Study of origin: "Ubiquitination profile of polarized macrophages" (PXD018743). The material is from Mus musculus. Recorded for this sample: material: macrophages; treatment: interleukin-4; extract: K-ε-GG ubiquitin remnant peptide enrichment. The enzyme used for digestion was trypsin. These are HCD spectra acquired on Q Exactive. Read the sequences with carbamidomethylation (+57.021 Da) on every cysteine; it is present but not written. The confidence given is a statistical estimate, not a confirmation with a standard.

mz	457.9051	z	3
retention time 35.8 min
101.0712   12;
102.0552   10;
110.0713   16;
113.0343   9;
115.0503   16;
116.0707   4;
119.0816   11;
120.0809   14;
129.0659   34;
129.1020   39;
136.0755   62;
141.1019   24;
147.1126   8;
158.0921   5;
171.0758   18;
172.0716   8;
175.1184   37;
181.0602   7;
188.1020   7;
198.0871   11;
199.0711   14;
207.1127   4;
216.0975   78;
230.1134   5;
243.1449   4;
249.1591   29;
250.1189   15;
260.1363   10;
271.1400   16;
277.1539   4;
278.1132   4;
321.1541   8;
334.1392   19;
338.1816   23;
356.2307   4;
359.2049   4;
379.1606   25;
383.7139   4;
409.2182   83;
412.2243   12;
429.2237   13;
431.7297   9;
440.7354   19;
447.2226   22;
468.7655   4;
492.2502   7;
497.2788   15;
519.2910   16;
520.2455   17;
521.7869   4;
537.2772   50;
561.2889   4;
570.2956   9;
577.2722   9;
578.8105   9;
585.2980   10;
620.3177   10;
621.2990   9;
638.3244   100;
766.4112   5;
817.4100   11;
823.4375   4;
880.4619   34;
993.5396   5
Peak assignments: 175.12 y1, 338.18 y2, 409.22 y3, 537.28 y4, 638.32 y5, 880.46 y6, 440.74 y6++, 993.54 y7, 497.28 y7++, 578.81 y8++, 216.10 b2, 379.16 b3, 158.09 y1-NH3, 321.15 y2-NH3, 520.25 y4-NH3, 620.32 y5-H2O, 621.30 y5-NH3, 431.73 y6-H2O++, 570.30 y8-NH3++, 198.09 b2-H2O, 199.07 b2-NH3, 188.10 a2, 230.11 TQ internal, 249.16 YL-CO internal, 250.12 NY-CO internal, 277.15 YL internal, 278.11 NY internal, 356.23 LK[GG] internal, 519.29 YLK[GG] internal, 101.07 Q immonium, 136.08 Y immonium
Assignment: TNYLK[GG]TQAYR, secure, 99%
Mods: a diglycine remnant of ubiquitin on K5; Formula: C60H94N18O19; Explained intensity: 66%; Backbone bonds with an ion: 8 of 9; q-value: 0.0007; Protein: Mitochondrial amidoxime reducing component 2 (Mtarc2, Q922Q1); Protein positions: 169-178; Precursor neutral mass: 1370.693 Da; Specificity: one end was not made by the enzyme; Order not fixed by the main ion series: T1-N2